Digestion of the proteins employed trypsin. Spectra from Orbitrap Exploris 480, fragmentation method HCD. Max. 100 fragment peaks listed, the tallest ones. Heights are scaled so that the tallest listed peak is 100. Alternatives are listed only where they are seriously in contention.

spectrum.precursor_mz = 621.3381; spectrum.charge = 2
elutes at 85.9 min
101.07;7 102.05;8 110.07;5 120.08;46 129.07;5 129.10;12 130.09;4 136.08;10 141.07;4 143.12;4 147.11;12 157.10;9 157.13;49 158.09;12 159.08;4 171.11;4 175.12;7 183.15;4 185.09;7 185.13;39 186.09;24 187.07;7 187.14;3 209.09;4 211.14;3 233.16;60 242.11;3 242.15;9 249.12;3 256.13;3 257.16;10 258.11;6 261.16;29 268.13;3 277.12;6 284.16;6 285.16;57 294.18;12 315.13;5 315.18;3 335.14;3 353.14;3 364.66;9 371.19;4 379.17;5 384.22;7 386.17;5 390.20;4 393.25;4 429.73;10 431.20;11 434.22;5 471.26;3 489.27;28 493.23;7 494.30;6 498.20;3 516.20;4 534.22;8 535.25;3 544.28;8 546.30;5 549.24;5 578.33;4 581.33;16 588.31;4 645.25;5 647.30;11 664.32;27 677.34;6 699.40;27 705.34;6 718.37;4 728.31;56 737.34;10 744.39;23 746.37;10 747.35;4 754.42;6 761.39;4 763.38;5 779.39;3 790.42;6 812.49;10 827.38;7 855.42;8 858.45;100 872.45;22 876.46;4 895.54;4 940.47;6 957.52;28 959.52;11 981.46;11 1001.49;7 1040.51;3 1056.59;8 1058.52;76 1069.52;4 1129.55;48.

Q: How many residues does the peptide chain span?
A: Residue count: 11.

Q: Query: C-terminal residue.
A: It is arginine (R).

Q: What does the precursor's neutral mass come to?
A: 1240.662 Da, where the mass equals 2 times (m/z − 1.00728).

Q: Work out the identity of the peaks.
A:
| m/z | ion |
|---|---|
| 158.09 | a2 |
| 175.12 | y1 |
| 186.09 | b2 |
| 257.16 | a3 |
| 268.13 | b3-NH3 |
| 285.16 | b3 |
| 384.22 | b4 |
| 429.73 | y7++ |
| 434.22 | y3 |
| 761.39 | y6 |
| 858.45 | y7 |
| 957.52 | y8 |
| 1056.59 | y9 |

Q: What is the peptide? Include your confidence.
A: NAVVPLVDVC[Carbamidomethyl]R
How sure: 0.99
Alternatives: -
Probably mixed in: LFEPGSYELVPHDGM[Oxidation]R (3+), giving b2 261.16, y3 379.17, b3 390.20, y6 728.31, y7 827.38, y8 940.47